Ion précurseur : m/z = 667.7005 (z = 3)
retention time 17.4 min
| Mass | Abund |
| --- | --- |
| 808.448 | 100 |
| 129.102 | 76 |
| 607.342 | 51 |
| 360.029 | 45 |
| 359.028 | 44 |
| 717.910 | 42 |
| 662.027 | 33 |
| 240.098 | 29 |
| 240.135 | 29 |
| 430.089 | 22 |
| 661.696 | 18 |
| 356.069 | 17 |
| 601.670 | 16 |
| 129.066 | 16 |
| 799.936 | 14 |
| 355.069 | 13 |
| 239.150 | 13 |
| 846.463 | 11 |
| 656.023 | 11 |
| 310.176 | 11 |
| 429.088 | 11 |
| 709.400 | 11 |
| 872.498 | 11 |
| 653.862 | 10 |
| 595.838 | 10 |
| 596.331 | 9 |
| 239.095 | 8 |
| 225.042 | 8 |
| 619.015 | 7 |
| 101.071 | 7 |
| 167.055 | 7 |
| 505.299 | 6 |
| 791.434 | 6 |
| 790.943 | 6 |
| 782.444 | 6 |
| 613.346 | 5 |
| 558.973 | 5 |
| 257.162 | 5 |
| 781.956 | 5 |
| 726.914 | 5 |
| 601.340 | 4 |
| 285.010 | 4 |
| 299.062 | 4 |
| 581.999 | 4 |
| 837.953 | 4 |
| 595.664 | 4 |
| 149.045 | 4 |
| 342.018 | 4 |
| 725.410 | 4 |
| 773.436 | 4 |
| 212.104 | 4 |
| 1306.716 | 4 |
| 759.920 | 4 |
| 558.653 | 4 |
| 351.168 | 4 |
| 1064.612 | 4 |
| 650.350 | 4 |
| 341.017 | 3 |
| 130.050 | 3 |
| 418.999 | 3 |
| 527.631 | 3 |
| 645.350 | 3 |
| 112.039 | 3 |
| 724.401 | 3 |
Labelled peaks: 310.176 [y2 +KY] | 595.838 [y10^2] | 724.401 [y12^2 +KE] | 759.920 [y13^2 +A] | 808.448 [y14^2 +P] | 872.498 [y15^2 +K] | 581.999 [y15^3] | 130.050 [b1 +[Acetyl]-S] | 725.410 [b13^2] | 782.444 [b14^2 +N] | 846.463 [b15^2 +Q] | 799.936 [y14-NH3^2] | 240.098 [b2-H2O] | 773.436 [b14-H2O^2] | 837.953 [b15-NH3^2] | 661.696 [parent-H2O^3] | 662.027 [parent-NH3^3] | 101.071 [Imm-Q]
Leading candidate: [Acetyl]-SQKPAKEGPRLSKNQKY
Posterior probability: 99%
Modifications: acetylation on the N-terminus
Chemical formula: C87H145N27O27
Calculated monoisotopic mass: 2000.0803 Da
Mass error: -0.3 ppm
Intensity explained: 33%
Bonds covered: 9 of 16
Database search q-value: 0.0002
Protein match: Myelin-associated oligodendrocyte basic protein (MOBP, Q13875)
Protein positions: 2-18
Organism: Homo sapiens
Stretches of unproven order: K6-E7, G8-K13, K16-Y17

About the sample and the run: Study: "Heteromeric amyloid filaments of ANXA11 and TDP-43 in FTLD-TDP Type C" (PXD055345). Biological source: Homo sapiens. Conditions of this sample: material: prefrontal cortex, sarkosyl-insoluble filament extract; clinical group: FTLD-TDP type C; extract: sarkosyl-insoluble, chymotrypsin digest; fraction: 4. Digestion protease: chymotrypsin. The instrument was Q Exactive Plus, and the fragmentation method was HCD.